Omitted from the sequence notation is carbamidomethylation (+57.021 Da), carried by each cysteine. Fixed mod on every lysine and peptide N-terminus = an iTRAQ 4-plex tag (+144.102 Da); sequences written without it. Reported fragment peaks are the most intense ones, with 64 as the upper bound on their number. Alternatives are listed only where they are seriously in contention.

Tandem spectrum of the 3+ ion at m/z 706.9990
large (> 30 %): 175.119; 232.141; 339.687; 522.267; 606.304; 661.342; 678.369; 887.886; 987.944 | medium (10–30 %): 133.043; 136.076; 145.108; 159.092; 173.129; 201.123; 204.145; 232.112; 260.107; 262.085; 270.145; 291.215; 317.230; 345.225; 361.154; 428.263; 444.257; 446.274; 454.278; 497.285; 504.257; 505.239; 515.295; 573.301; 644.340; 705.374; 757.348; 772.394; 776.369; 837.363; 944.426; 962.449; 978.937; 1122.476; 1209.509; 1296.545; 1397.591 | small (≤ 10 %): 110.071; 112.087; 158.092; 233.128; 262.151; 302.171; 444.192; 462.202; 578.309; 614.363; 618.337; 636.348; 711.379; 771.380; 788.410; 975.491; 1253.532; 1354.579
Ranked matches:
- SLTCVTSSCWDRPYSR, 99%
Precursor error: +0.3 ppm | Intensity explained: 74% | Bonds covered: 9 of 15 | Stretches of unproven order: T6-D11, P13-Y14
Annotated peaks: 112.087 Imm-R-NH3, 133.043 Imm-C(cam), 136.076 Imm-Y, 145.108 cleaved tag, 158.092 y1-NH3, 159.092 Imm-W, 173.129 int VT-CO, 175.119 y1, 201.123 int VT, 204.145 a1, 232.112 int CV-CO, 232.141 b1, 260.107 int CV, 262.085 int TC, 262.151 y2, 317.230 a2, 339.687 y5++, 345.225 b2, 361.154 int TCV, 428.263 b3-H2O, 446.274 b3, 462.202 int TCVT, 504.257 y4-H2O, 505.239 y4-NH3, 522.267 y4, 578.309 a4, 606.304 b4, 661.342 y5-NH3, 678.369 y5, 705.374 b5, 757.348 y12++, 776.369 y6-NH3, 788.410 b6-H2O, 837.363 y13++, 887.886 y14++, 944.426 y15++, 962.449 y7-NH3, 1122.476 y8-NH3, 1209.509 y9-NH3, 1296.545 y10-NH3, 1397.591 y11-NH3

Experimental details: The sample comes from Mus musculus. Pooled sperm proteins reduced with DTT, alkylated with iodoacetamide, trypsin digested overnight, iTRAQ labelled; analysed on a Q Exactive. The sample: material: sperm; itraq mix: Cmtm4 knockout and wild type. Proteins were subjected to digestion with trypsin. These spectra were measured on Q Exactive.